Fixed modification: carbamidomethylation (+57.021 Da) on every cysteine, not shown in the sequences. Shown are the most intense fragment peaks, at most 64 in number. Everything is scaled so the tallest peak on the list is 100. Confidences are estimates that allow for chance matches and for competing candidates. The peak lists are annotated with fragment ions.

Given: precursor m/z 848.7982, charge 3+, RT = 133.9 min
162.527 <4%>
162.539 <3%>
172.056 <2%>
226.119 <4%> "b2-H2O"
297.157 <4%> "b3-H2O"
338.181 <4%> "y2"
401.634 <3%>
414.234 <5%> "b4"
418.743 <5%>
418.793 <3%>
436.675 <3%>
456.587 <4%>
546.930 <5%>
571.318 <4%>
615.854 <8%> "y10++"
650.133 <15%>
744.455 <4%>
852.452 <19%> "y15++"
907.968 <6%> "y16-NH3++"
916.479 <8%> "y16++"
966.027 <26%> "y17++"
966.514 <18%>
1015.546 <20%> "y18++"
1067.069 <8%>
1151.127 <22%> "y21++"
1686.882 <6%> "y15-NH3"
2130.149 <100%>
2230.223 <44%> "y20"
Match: DKAVTVVQSIGTDIIGNLRPEYR
Confidence in the match: strong, 90%
Elemental formula: C111H186N32O36
Monoisotopic mass: 2543.3708 Da
Precursor error: +0.8 ppm
Intensity explained: 49%
Cleavages seen: 9 of 22
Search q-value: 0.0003
Measured neutral mass: 2543.373 Da
Residues whose order the peaks leave open: D1-K2, S9-D13, I14-E21, Y22-R23

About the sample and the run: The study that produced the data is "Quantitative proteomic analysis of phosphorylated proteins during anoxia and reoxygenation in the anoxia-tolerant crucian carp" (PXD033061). This sample is of Carassius carassius origin. Conditions of this sample: material: brain; extract: phosphopeptides (TiO2 enrichment). Digested with trypsin. What were the spectra measured on? Q Exactive.